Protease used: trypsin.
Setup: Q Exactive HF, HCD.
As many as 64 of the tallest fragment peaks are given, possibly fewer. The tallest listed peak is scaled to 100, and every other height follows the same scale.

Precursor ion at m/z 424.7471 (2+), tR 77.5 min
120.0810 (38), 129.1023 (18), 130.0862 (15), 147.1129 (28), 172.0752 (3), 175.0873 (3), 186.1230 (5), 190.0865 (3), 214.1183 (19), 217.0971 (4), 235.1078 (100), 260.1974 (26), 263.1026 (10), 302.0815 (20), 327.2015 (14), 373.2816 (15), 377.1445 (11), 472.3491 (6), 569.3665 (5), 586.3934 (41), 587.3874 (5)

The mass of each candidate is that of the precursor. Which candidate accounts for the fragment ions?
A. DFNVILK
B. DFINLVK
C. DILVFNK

Candidate A: DFNVILK.

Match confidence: 99%
Assigned peaks:
- y1, 147.1129
- y2, 260.1974
- y3, 373.2816
- y4, 472.3491
- y5, 586.3934
- b2, 263.1026
- b3, 377.1445
- y1-H2O, 129.1023
- y1-NH3, 130.0862
- y5-NH3, 569.3665
- a2, 235.1078
- int NV-CO, 186.1230
- int NV, 214.1183
- int NVI, 327.2015
- F immonium, 120.0810